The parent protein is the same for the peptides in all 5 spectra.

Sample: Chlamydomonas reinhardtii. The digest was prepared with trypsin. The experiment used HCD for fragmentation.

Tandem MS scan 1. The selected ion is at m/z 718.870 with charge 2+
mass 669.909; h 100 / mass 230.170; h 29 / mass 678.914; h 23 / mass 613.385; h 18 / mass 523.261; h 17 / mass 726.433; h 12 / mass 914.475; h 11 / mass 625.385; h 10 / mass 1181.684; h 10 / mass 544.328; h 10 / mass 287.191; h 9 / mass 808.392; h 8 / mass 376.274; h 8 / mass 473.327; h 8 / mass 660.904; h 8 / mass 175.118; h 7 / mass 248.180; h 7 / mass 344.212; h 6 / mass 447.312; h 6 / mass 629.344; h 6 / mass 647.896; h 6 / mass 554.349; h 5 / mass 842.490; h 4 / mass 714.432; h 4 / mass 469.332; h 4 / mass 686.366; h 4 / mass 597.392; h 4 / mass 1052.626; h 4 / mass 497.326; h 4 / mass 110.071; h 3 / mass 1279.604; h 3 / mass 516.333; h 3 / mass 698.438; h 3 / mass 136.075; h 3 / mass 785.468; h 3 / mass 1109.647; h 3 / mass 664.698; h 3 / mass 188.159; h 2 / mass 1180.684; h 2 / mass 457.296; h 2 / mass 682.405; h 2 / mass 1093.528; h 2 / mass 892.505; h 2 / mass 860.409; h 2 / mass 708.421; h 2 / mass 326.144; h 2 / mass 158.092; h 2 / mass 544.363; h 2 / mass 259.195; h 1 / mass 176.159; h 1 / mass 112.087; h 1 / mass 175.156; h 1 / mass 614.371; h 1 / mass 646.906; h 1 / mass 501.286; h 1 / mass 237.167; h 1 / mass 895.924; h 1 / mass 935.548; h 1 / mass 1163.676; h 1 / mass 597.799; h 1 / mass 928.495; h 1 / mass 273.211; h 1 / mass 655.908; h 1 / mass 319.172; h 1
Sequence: (tmt)-NLGDGIDYGQR, probability 99%
Fragment ions: 112.087 (imm(R-17)), 136.075 (imm(Y)), 158.092 (y1-17), 175.118 (y1), 230.170 (tag ion), 344.212 (b1), 457.296 (b2), 523.261 (y4), 629.344 (b4), 686.366 (b5), 808.392 (y7), 914.475 (b7), 1093.528 (y10)

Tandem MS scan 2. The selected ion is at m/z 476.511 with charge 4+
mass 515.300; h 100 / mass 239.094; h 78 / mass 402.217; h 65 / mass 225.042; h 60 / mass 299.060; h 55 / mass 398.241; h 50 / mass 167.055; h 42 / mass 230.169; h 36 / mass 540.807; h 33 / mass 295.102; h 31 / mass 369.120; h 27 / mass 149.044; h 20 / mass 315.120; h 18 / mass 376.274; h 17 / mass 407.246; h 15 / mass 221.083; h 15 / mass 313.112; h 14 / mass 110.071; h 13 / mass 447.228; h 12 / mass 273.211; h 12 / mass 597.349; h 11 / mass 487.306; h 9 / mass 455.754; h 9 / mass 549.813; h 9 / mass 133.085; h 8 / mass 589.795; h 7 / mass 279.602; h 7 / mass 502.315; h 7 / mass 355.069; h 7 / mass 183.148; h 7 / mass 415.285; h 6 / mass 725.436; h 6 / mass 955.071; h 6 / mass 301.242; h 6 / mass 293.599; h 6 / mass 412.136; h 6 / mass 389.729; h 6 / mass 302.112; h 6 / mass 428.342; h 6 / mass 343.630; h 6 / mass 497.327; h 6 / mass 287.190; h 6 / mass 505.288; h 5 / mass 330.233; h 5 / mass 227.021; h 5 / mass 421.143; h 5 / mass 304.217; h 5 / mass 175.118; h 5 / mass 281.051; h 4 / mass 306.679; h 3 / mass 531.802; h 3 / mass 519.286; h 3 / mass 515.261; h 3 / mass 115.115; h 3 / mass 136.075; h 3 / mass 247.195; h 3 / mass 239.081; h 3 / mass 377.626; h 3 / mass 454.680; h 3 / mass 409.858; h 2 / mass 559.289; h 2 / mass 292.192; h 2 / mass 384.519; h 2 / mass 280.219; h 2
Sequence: (tmt)-GDLPIAVDHRGS(ph)K(tmt), probability 99%
Fragment ions: 110.071 (imm(H)), 230.169 (tag ion), 287.190 (b1), 376.274 (y1), 398.241 (y5-98(2+)), 402.217 (b2), 447.228 (y5(2+)), 455.754 (y6-98(2+)), 487.306 (a3), 502.315 (y3-98), 505.288 (y7-98(2+)), 515.300 (b3), 540.807 (y8-98(2+)), 589.795 (y8(2+)), 597.349 (y9-98(2+)), 725.436 (b5)

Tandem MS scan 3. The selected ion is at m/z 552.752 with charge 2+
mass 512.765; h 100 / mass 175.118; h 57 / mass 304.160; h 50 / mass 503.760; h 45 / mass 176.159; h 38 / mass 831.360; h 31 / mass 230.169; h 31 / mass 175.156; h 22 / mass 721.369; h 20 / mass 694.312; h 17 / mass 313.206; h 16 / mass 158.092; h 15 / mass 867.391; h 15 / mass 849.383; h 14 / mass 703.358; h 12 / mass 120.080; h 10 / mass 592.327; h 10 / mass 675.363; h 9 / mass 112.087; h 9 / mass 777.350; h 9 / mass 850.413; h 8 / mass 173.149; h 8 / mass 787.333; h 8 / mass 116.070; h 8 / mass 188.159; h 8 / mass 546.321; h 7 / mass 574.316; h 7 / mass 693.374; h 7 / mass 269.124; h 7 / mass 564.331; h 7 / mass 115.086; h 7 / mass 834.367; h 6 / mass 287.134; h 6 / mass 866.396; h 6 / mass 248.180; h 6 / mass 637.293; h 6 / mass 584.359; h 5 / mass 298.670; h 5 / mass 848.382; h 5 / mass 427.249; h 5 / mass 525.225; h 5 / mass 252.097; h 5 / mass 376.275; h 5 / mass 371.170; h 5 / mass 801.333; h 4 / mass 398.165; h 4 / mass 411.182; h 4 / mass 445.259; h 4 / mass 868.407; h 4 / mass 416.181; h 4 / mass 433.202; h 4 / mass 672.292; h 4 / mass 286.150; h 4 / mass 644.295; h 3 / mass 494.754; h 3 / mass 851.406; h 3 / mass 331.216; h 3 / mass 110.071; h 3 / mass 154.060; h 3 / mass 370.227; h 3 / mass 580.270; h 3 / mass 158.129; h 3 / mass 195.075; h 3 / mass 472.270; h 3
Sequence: (tmt)-T(ph)GGFEER, probability 99%
Fragment ions: 112.087 (imm(R-17)), 120.080 (imm(F)), 158.092 (y1-17), 175.118 (y1), 230.169 (tag ion), 286.150 (y2-18), 287.134 (y2-17), 304.160 (y2), 370.227 (b2-98), 411.182 (b1), 427.249 (b3-98), 433.202 (y3), 503.760 (precursor-98(2+)), 525.225 (b3), 574.316 (b4-98), 580.270 (y4), 637.293 (y5), 644.295 (a4), 672.292 (b4), 694.312 (y6), 703.358 (b5-98), 801.333 (b5)

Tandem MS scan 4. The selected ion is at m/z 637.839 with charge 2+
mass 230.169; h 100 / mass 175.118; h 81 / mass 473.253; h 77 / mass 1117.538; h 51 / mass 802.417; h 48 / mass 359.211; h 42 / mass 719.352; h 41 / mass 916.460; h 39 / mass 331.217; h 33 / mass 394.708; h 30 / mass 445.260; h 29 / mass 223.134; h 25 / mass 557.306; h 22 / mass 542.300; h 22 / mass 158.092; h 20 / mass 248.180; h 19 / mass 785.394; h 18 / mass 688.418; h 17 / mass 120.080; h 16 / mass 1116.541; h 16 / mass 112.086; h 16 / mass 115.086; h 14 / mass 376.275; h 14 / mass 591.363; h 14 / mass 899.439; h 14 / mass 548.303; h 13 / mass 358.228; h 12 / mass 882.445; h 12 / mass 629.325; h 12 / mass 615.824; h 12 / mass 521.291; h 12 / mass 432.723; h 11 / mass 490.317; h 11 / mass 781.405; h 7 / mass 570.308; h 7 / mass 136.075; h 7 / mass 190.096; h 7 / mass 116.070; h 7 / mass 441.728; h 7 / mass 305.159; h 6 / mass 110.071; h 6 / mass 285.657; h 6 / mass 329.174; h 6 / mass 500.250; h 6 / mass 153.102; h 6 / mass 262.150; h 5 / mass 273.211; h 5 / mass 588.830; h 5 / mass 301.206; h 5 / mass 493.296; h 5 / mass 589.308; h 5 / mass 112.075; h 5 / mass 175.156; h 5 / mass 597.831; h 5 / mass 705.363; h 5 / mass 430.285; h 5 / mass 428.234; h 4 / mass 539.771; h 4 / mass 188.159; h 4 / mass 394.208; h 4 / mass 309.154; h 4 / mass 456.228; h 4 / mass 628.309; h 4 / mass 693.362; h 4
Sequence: (tmt)-ENPPNTAFR, probability 99%
Fragment ions: 112.086 (imm(R-17)), 120.080 (imm(F)), 158.092 (y1-17), 175.118 (y1), 230.169 (tag ion), 305.159 (y2-17), 309.154 (int(NPP)), 331.217 (a1), 359.211 (b1), 445.260 (a2), 456.228 (b2-17), 473.253 (b2), 570.308 (b3), 628.309 (int(PPNTAF)), 629.325 (precursor-17(2+)), 705.363 (y6), 781.405 (b5), 785.394 (y7-17), 802.417 (y7), 882.445 (b6), 899.439 (y8-17), 916.460 (y8)

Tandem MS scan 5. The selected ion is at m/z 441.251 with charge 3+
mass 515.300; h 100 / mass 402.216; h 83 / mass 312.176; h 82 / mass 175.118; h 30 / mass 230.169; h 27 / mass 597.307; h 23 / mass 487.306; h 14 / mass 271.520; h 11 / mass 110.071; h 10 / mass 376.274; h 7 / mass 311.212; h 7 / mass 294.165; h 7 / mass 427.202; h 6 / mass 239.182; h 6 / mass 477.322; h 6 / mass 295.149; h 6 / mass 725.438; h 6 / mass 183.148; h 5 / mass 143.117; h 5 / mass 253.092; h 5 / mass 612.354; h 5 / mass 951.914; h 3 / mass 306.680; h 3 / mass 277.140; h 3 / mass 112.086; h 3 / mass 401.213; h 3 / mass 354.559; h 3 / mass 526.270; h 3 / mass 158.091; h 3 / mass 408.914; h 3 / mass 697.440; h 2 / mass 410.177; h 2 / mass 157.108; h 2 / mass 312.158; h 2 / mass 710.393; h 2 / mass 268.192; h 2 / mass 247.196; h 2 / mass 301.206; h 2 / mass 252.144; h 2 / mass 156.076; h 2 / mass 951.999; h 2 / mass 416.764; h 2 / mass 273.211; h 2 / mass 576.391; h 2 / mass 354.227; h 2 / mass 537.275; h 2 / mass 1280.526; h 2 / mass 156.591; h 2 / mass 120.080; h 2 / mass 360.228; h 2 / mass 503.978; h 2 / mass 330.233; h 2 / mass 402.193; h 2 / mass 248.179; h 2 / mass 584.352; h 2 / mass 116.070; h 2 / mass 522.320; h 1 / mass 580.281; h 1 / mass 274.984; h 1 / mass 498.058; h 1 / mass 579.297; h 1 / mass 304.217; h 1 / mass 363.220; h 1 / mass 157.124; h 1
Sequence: (tmt)-GDLPIAVDHR, probability 99%
Fragment ions: 110.071 (imm(H)), 112.086 (imm(R-17)), 156.591 (y2(2+)), 157.108 (y1-18), 158.091 (y1-17), 175.118 (y1), 230.169 (tag ion), 253.092 (int(DH)), 294.165 (y2-18), 295.149 (y2-17), 312.176 (y2), 402.216 (b2), 410.177 (y3-17), 427.202 (y3), 487.306 (a3), 515.300 (b3), 526.270 (y4), 579.297 (y5-18), 580.281 (y5-17), 597.307 (y5), 612.354 (b4), 697.440 (a5), 710.393 (y6), 725.438 (b5)

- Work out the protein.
  Parkin-co-regulated gene product (PACRG, B1B601).

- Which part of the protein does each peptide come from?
  TGGFEER (94-100), ENPPNTAFR (114-122), GDLPIAVDHR (128-137), GDLPIAVDHRGSK (128-140), NLGDGIDYGQR (255-265).

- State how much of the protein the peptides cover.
  covered=40; length=307 residues; coverage=13%